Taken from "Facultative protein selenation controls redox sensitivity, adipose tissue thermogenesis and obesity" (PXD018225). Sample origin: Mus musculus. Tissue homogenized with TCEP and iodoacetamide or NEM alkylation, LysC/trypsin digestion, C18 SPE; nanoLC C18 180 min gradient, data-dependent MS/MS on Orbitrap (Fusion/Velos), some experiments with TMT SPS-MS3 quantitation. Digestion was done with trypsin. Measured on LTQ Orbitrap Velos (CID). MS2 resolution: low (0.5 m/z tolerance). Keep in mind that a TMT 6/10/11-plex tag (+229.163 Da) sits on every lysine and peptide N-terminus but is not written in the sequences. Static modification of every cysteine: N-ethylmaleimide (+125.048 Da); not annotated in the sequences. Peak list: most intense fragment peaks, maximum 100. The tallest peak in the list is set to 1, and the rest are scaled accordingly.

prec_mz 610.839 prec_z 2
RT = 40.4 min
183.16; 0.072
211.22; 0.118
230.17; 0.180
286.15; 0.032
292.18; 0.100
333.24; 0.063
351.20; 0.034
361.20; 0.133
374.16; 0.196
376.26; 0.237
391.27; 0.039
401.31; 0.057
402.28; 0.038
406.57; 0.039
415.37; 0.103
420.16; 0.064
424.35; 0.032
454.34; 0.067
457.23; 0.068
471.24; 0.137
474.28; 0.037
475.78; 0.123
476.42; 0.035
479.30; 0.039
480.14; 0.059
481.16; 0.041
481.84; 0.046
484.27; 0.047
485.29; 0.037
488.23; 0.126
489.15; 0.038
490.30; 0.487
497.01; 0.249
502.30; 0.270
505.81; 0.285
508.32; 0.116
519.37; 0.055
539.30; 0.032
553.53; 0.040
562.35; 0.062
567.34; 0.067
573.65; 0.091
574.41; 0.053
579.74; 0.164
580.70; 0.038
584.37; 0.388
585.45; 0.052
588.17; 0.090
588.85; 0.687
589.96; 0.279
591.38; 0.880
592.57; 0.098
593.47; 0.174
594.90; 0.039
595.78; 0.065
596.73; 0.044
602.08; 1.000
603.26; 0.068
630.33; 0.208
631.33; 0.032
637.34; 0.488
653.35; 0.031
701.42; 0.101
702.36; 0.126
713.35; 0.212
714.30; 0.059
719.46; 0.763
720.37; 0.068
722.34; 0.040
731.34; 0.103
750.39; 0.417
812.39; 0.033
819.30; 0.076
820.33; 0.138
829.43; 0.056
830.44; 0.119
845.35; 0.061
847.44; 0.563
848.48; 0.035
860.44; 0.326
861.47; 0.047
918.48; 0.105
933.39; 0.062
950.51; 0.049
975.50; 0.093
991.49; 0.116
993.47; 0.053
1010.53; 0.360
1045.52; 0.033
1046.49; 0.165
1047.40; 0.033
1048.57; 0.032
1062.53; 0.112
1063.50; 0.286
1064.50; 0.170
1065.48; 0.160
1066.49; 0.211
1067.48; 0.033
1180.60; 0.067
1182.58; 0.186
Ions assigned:
602.08: parent-H2O²⁺
847.44: b5
637.34: b3
490.30: b2-H2O
750.39: b4
584.37: y6
860.44: y8
713.35: y7
374.16: y4
1046.49: b8
471.24: y5
361.20: b1
508.32: b2
918.48: b6
975.50: b7
567.34: y6-NH3
333.24: a1
714.30: y7+i
829.43: b5-H2O
585.45: y6+i
861.47: y8+i
848.48: b5+i
1047.40: b8+i
286.15: y3-NH3
Putative peptide: MFEIPAGAR (prob. 99%)
PTMs: only the fixed ones
Chemical formula: C52[13C]4H90N13[15N]O14S
Calculated mass: 1219.6586 Da
Backbone bonds with an ion: 8 of 8
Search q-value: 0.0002
Protein match: A disintegrin and metalloproteinase with thrombospondin motifs 2 (Adamts2, Q8C9W3)
Neutral mass: 1219.663 Da
Order not fixed by the main ion series: none